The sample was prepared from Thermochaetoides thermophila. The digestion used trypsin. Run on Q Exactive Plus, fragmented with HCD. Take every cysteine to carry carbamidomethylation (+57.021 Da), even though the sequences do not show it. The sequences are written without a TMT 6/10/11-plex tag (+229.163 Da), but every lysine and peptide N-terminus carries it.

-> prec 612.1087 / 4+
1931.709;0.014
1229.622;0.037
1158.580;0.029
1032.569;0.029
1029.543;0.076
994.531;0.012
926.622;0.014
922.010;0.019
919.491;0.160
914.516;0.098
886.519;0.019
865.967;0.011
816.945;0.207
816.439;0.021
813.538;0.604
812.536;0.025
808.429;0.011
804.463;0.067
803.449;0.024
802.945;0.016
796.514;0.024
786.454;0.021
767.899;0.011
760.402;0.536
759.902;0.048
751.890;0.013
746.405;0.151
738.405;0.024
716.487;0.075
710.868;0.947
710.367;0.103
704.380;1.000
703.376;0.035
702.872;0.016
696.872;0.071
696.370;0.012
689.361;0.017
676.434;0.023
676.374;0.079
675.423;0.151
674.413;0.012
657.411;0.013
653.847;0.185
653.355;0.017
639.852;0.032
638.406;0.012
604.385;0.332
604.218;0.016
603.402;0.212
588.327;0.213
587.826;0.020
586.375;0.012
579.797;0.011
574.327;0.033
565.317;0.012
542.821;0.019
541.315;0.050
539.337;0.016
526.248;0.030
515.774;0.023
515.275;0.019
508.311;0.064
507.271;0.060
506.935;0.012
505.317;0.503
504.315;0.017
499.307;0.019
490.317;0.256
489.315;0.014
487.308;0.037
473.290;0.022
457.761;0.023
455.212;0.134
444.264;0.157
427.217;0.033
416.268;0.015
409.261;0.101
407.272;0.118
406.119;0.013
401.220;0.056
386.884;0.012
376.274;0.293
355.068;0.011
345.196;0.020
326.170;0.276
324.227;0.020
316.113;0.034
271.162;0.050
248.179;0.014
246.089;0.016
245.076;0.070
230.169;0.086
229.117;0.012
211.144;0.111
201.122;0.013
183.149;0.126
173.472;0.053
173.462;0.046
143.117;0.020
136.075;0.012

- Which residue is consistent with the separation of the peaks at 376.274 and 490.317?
  The match is asparagine (N): gap 114.043, residue mass 114.043.

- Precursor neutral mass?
  Using (m/z − 1.00728) × 4, the mass is 2444.406 Da.

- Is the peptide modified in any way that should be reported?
  No modifications to list.

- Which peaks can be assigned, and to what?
  183.15 (int LP-CO), 211.14 (int LP), 230.17 (whole tag), 246.09 (int MN), 324.23 (int LPL), 376.27 (y1), 406.12 (int CMN), 407.27 (y5++), 409.26 (b3++), 473.29 (y2-NH3), 490.32 (y2), 499.31 (b5-H2O++), 508.31 (b5++), 586.38 (y3-NH3), 588.33 (b6++), 603.40 (y3), 604.22 (int PTCMN), 653.85 (b7++), 657.41 (int TKPT), 710.87 (b8++), 716.49 (y4), 751.89 (b9-NH3++), 760.40 (b9++), 796.51 (y5-NH3), 808.43 (b10-NH3++), 813.54 (y5), 816.95 (b10++), 922.01 (b12++), 926.62 (y6)

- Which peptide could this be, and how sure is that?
  ETKPTCMNVLPLINK (0.99)
Likely co-fragmented peptide: DVPYPLDEAVEK [z=3] - 444.26 (b2), 505.32 (y2), 541.32 (b3), 604.39 (y3), 675.42 (y4), 704.38 (b4), 804.46 (y5), 914.52 (b6), 919.49 (y6), 1029.54 (b7), 1032.57 (y7), 1158.58 (b8), 1229.62 (b9)